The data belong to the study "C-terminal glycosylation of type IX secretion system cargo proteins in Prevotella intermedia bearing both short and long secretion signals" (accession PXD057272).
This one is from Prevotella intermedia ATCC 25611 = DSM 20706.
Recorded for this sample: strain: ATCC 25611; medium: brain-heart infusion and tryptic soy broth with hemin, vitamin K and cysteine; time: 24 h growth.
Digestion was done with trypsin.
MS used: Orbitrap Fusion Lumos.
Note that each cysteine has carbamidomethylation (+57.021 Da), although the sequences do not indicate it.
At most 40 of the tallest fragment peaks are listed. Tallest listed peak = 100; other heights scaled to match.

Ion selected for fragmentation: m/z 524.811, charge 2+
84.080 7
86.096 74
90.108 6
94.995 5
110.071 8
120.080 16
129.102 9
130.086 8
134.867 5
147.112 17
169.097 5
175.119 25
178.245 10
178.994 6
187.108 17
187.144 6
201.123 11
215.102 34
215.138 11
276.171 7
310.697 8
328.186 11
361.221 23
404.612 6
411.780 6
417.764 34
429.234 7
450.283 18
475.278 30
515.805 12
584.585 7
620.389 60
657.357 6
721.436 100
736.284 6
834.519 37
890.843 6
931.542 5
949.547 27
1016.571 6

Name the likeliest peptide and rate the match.
VDITGIFKR
Confidence: high, 99%

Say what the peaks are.
immonium K-NH3 at 84.080; immonium L/I at 86.096; immonium F at 120.080; y1 at 175.119; a2 at 187.108; int IT-CO at 187.144; b2 at 215.102; int IT at 215.138; int FK at 276.171; y5^2+ at 310.697; b3 at 328.186; y6^2+ at 361.221; y7^2+ at 417.764; b4 at 429.234; y3 at 450.283; y8^2+ at 475.278; prec-H2O^2+ at 515.805; y5 at 620.389; y6 at 721.436; y7 at 834.519; y8-H2O at 931.542; y8 at 949.547